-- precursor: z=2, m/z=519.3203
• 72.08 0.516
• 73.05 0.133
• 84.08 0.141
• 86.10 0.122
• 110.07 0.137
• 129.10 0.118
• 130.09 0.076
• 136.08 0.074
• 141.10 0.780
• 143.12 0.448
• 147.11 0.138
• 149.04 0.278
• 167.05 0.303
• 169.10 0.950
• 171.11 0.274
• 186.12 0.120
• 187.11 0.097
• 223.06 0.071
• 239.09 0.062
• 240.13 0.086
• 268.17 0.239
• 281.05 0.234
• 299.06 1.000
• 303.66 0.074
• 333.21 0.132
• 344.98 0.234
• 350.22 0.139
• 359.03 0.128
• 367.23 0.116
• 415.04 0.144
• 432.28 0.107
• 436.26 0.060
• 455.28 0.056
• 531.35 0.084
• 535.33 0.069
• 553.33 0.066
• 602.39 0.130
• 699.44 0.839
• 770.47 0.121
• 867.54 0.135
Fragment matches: 147.11 is y1, 333.21 is y2, 432.28 is y3, 531.35 is y4, 602.39 is y5, 699.44 is y6, 350.22 is y6 2+, 770.47 is y7, 867.54 is y8, 171.11 is b2, 268.17 is b3, 436.26 is b5, 129.10 is y1-H2O, 130.09 is y1-NH3, 143.12 is a2, 240.13 is internal APA, 367.23 is internal PAVV, 535.33 is internal PAPAVV, 553.33 is internal PAVVK(+58.01), 72.08 is immonium V, 84.08 is immonium K-NH3
Top candidate: VAPAPAVVK(+58.01)K
P(correct): 75%
Close rivals: something else - 25%

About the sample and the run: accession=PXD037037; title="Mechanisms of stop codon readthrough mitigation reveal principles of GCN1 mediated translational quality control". Organisms in this study: Caenorhabditis elegans and Homo sapiens. The protease used was trypsin. Fragmentation was carried out by HCD, with Q Exactive HF as the instrument.